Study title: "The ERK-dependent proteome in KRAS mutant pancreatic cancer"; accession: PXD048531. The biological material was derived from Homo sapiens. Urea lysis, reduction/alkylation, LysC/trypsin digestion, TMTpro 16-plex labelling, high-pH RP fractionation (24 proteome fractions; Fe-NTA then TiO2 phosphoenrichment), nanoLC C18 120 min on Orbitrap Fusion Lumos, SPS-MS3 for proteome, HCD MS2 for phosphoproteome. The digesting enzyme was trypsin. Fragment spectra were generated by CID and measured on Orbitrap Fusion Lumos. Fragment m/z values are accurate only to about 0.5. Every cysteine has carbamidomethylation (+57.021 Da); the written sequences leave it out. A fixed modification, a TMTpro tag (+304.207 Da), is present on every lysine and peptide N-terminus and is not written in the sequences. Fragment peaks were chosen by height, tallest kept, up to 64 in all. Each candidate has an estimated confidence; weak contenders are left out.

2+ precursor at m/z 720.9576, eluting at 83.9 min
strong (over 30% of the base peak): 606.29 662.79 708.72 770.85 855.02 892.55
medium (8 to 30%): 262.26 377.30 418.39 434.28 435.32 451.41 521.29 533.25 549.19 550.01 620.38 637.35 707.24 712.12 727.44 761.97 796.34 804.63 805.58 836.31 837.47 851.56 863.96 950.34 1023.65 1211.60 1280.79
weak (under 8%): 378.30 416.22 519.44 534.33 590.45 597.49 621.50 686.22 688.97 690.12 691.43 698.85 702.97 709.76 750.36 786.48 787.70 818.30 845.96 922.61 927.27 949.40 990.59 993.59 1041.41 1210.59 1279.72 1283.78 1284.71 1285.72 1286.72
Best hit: LTATIWK - 99%
Molecular formula: C56[13C]14H115N11[15N]4O16
Precursor mass error: +0.6 ppm
Bond coverage: 6 of 6
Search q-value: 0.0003
Protein: NF-kappa-B-repressing factor (NKRF, O15226)
Taxon: Homo sapiens
Peak identities:
- b1, 418.39
- y1-NH3, 434.28
- y1-NH3 isotope, 435.32
- y1, 451.41
- b2, 519.44
- b3, 590.45
- y2-NH3, 620.38
- y2, 637.35
- b4, 691.43
- prec-H2O++, 712.12
- y3, 750.36
- b5-H2O, 786.48
- b5, 804.63
- y4, 851.56
- y5, 922.61
- b6, 990.59
- y6, 1023.65